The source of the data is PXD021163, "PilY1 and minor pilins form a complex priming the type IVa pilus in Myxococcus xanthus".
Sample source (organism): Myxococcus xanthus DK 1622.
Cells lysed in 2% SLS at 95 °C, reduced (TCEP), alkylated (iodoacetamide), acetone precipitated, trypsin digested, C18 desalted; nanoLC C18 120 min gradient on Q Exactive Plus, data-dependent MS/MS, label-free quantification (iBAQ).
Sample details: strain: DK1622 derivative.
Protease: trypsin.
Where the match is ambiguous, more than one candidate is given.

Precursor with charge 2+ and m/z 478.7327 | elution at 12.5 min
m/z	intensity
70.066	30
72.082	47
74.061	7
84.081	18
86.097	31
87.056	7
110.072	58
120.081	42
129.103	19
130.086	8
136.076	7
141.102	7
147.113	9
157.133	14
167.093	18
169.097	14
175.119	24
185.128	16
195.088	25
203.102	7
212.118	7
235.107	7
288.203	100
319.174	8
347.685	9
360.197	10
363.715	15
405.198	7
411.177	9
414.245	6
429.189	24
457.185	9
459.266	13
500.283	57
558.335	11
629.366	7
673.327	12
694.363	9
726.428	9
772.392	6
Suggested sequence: FDGHPDLR
Confidence: 0.99
Alternative assignments: -
Modified residues: none; Monoisotopic mass: 955.4512 Da; Precursor mass error: -0.3 ppm; Cleavages seen: 6 of 7; Organism: Myxococcus xanthus; Precursor neutral mass: 955.451 Da; Order not fixed by the main ion series: P5-D6
Annotation:
m/z 175.119: y1
m/z 288.203: y2
m/z 500.283: y4
m/z 319.174: y5(2+)
m/z 694.363: y6
m/z 347.685: y6(2+)
m/z 405.198: y7(2+)
m/z 457.185: b4
m/z 235.107: a2
m/z 429.189: a4
m/z 167.093: internal GH-CO
m/z 195.088: internal GH
m/z 70.066: P immonium
m/z 86.097: L/I immonium
m/z 110.072: H immonium
m/z 120.081: F immonium